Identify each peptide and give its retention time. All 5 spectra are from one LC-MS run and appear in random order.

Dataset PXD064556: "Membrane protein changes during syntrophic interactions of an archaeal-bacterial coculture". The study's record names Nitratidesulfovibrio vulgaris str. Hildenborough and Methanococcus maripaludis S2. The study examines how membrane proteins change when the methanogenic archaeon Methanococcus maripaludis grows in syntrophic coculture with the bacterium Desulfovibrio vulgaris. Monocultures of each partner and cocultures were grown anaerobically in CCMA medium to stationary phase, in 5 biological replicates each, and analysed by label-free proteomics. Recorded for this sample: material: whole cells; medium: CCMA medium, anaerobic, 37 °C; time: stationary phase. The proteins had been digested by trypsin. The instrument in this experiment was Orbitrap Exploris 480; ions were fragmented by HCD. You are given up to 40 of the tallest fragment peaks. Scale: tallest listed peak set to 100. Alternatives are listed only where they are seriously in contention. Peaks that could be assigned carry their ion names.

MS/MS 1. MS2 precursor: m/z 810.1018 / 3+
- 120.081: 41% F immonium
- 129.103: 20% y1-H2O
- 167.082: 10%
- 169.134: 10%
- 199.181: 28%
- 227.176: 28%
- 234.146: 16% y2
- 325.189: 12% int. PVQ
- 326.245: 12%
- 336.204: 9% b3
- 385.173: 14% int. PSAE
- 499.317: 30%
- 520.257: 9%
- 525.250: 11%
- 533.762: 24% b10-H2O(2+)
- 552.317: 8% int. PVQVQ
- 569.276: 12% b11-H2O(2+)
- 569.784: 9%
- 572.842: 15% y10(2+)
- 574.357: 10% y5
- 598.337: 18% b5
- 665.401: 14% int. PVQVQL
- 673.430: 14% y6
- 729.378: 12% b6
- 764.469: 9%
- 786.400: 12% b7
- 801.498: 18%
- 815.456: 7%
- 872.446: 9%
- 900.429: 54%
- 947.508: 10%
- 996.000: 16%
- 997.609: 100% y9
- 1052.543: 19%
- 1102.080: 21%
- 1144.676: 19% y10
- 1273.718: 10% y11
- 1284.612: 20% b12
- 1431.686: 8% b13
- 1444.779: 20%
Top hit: VVHYVMGNPSAEFPVQVQLVSK
ID confidence: 0.99
RT (min): 33.0

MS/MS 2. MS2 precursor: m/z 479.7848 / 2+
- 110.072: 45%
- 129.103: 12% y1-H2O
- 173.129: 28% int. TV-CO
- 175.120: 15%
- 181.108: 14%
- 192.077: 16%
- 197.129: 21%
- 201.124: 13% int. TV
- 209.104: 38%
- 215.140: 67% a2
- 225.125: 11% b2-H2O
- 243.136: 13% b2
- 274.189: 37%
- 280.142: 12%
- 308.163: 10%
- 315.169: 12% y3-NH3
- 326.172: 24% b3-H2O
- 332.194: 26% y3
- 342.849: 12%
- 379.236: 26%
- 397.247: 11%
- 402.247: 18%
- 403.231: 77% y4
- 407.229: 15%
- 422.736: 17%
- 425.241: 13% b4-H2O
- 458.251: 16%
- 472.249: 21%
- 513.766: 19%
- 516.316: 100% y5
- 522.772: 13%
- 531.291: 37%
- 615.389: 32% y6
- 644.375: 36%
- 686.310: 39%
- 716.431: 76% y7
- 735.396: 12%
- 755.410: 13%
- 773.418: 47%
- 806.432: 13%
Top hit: ELTVIAGQK
ID confidence: 0.99
Likely interfering peptide: AHAIDRAAHTVEIENLR, 4+, precursor 479.76. Ions: y1 175.120, b2 209.104, b3 280.142, y3 402.247, y4 531.291, y5 644.375, b7 735.396, y6 773.418, b8 806.432
RT (min): 16.5

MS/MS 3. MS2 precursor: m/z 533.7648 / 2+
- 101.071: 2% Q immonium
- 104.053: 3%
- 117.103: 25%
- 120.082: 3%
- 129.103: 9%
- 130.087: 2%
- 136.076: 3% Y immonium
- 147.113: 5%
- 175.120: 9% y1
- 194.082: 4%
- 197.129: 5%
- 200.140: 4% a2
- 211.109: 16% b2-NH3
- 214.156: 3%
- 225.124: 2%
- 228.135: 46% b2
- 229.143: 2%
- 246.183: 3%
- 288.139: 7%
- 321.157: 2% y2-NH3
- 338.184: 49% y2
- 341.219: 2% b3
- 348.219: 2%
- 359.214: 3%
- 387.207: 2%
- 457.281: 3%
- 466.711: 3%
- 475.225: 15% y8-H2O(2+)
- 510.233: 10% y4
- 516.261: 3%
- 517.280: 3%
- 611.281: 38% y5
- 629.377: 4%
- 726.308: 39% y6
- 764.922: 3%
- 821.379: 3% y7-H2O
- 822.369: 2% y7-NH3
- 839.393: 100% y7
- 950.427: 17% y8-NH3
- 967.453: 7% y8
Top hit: VQLDTGDYR
ID confidence: 0.99
RT (min): 17.0

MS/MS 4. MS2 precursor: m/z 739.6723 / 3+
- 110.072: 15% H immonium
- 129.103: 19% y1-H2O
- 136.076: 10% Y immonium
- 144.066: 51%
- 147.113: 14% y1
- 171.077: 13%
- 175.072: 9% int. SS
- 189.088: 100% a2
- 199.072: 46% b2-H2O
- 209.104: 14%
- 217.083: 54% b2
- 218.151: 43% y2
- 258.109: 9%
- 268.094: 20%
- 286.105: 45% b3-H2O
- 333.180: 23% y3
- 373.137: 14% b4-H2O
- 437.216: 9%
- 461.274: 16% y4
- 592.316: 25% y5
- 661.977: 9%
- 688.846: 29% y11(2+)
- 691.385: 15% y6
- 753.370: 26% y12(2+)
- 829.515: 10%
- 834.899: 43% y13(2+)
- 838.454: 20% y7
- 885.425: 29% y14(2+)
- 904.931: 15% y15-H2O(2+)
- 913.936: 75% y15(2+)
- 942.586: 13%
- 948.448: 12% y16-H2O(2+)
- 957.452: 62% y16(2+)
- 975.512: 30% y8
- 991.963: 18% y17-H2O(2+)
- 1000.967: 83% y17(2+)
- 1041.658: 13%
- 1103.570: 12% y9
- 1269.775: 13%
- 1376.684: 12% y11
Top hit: DTSSGTYESWQHFVMKDAK
ID confidence: 0.99
RT (min): 29.5

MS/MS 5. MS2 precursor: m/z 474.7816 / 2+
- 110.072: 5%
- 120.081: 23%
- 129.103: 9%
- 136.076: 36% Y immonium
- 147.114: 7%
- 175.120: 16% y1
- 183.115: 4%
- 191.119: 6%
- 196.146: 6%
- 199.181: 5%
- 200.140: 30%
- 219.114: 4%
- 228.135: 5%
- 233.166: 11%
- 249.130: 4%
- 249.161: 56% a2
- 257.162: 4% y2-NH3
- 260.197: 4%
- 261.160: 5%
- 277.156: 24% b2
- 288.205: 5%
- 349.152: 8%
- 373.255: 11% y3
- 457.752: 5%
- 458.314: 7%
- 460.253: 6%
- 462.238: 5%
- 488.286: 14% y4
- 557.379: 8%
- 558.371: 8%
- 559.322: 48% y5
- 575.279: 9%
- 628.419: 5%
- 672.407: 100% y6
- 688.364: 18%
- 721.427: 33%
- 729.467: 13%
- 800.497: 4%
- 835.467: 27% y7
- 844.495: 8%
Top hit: LYLADVVR
ID confidence: 0.99
Likely interfering peptide: FATAVGLLR, 2+, precursor 474.29. Ions: b2 219.114, y2 288.205, y4 458.314, y5 557.379, y6 628.419, y7 729.467
RT (min): 28.4